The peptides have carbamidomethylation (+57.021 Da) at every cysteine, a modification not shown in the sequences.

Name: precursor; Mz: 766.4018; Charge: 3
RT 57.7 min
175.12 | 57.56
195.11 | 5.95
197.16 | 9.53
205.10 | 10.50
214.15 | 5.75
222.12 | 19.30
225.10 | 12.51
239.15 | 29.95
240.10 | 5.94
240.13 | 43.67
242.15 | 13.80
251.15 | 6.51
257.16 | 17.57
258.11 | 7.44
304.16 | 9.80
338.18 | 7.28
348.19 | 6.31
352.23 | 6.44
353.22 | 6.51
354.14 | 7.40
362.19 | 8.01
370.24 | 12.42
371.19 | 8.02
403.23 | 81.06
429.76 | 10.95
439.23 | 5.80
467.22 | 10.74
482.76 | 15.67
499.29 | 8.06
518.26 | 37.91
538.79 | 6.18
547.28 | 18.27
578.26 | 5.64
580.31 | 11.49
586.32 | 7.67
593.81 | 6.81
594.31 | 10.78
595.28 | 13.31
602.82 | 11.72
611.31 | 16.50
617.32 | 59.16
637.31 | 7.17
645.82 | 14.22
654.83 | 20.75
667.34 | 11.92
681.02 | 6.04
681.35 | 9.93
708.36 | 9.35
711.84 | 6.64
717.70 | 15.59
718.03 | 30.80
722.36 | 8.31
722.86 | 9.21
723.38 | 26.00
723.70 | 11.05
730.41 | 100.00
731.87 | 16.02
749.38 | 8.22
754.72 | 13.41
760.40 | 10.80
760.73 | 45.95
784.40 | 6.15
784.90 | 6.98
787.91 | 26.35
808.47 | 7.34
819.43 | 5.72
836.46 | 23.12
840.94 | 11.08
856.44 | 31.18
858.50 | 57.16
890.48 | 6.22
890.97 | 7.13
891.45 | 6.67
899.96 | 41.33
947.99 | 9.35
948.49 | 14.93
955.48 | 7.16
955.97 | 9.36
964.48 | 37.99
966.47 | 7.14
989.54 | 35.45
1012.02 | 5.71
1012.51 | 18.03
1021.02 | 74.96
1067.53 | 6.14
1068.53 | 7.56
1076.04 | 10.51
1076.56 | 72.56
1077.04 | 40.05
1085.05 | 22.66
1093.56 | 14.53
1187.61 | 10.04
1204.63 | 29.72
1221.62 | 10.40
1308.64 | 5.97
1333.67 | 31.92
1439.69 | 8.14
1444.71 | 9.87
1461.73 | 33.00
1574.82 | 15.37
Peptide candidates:
#1 KQLESHLQEQSMKLVDVER, 99%
Mods: none
Precursor error: -0.4 ppm
Matched intensity: 82%
Marked peaks: y1 (175.12) | int. QL-CO (214.15) | int. SH (225.10) | b2-H2O (239.15) | int. QE-H2O (240.10) | b2-NH3 (240.13) | int. QL (242.15) | int. HL (251.15) | b2 (257.16) | int. QE (258.11) | y2 (304.16) | int. SHL (338.18) | b3-H2O (352.23) | b3-NH3 (353.22) | int. ESH (354.14) | b6++ (362.19) | b3 (370.24) | int. QLE (371.19) | y3 (403.23) | y7++ (429.76) | int. LESH (467.22) | b8++ (482.76) | b4 (499.29) | y4 (518.26) | y9++ (538.79) | b9++ (547.28) | b5 (586.32) | y10-H2O++ (593.81) | y10-NH3++ (594.31) | y10++ (602.82) | b10++ (611.31) | y5 (617.32) | b11-H2O++ (645.82) | b11++ (654.83) | y11++ (667.34) | y17+++ (681.02) | y17+++ 13C (681.35) | b12-NH3++ (711.84) | y12-H2O++ (722.36) | y12-NH3++ (722.86) | b6 (723.38) | y18+++ (723.70) | y6 (730.41) | prec-H2O+++ (760.40) | prec-NH3+++ (760.73) | b13++ (784.40) | b13++ 13C (784.90) | y13++ (787.91) | a7 (808.47) | b7-NH3 (819.43) | b7 (836.46) | b14++ (840.94) | y14++ (856.44) | y7 (858.50) | b15++ (890.48) | y15++ (899.96) | b16++ (947.99) | b16++ 13C (948.49) | y16-H2O++ (955.48) | y16-NH3++ (955.97) | y16++ (964.48) | y8 (989.54) | y17-H2O++ (1012.02) | y17-NH3++ (1012.51) | y17++ (1021.02) | y18-H2O++ (1076.04) | y18++ (1085.05) | b9 (1093.56) | y10-NH3 (1187.61) | y10 (1204.63) | b10 (1221.62) | b11 (1308.64) | y11 (1333.67) | b12 (1439.69) | y12-NH3 (1444.71) | y12 (1461.73) | y13 (1574.82)

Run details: The study's record names Homo sapiens and Doryteuthis pealeii. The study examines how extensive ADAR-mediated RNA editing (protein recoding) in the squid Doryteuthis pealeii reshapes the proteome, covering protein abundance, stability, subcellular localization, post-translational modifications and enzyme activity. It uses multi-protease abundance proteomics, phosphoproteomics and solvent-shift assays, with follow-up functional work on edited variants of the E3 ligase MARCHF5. Enzyme used for proteolysis: trypsin. Instrument: Orbitrap Exploris 480 (fragmentation by HCD).